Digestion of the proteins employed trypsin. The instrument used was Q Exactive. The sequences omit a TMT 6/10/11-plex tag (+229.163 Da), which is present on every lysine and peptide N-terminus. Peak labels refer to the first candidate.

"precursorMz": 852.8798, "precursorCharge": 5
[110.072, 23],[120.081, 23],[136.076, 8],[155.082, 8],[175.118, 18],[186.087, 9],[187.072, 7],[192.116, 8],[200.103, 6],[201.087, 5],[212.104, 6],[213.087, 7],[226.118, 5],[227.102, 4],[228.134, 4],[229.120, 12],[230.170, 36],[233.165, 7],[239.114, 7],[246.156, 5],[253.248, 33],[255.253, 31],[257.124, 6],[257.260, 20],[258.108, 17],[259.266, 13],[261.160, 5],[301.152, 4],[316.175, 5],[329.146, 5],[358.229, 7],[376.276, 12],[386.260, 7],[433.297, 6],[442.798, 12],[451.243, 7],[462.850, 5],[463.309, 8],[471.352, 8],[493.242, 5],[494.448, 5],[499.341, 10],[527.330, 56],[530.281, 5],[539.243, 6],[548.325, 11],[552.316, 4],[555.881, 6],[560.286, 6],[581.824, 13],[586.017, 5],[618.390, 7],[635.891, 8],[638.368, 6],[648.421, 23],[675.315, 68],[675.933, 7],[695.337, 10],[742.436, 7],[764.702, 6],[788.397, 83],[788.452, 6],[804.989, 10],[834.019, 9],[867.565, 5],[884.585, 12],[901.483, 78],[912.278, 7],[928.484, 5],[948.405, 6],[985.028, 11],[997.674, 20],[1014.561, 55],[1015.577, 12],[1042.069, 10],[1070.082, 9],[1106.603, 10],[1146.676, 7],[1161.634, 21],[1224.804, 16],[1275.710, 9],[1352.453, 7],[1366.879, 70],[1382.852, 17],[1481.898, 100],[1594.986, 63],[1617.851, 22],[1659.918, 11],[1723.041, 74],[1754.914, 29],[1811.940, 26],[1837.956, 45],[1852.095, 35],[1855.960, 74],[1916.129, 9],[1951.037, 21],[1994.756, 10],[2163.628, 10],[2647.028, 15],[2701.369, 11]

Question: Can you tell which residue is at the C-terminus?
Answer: Arginine, written R.

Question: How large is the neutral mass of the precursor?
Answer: With 1.00728 as the proton mass, (m/z − 1.00728) × 5 = 4259.363 Da.

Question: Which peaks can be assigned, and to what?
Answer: 175.118 (y1 +R) | 246.156 (y2 +A) | 527.330 (y5 +PAL) | 884.585 (y6 +K) | 442.798 (y6^2+) | 997.674 (y7 +L) | 499.341 (y7^2+) | 555.881 (y8^2+ +I) | 1224.804 (y9 +N) | 648.421 (y10^2+ +A) | 1366.879 (y11 +A) | 1481.898 (y12 +D) | 1594.986 (y13 +I) | 1723.041 (y15 +GA) | 1852.095 (y16 +E) | 1146.676 (y22^2+) | 358.229 (b1 +Q) | 560.286 (b3 +SD) | 675.315 (b4 +D) | 788.397 (b5 +I) | 901.483 (b6 +I) | 1014.561 (b7 +L) | 1161.634 (b8 +F) | 1617.851 (b12) | 1754.914 (b13 +H) | 1855.960 (b14 +T) | 928.484 (b14^2+) | 985.028 (b15^2+ +L) | 1070.082 (b17^2+ +IG) | 867.565 (y6-NH3) | 1837.956 (b14-H2O) | 1951.037 (b15-H2O) | 186.087 (int(AN)) | 187.072 (int(EG)) | 200.103 (int(AGA)) | 201.087 (int(AE)) | 228.134 (int(NI)) | 229.120 (int(DI)) | 233.165 (int(LF-CO)) | 239.114 (int(HT)) | 257.124 (int(AAN)) | 258.108 (int(AEG)) | 261.160 (int(LF)) | 329.146 (int(GAAE)) | 471.352 (int(LK)) | 110.072 (immonium H) | 120.081 (immonium F) | 230.170 (cleaved tag)

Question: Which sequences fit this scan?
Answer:
#1 QSDDIILFIDEVHTLIGAGAAEGAIDAANILKPALAR, 99%

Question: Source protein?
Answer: Chaperone protein ClpC, chloroplastic (P35100, Pisum sativum), residues 362 to 398 (other genes whose proteins hold it: 2).

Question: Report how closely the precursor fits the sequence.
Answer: The theoretical value, m/z 852.8787, yields a relative error of +1.3 ppm.

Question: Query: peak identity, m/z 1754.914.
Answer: The identity of the m/z 1754.914 peak is b13: the first 13 residues (QSDDIILFIDEVH), charge 1+.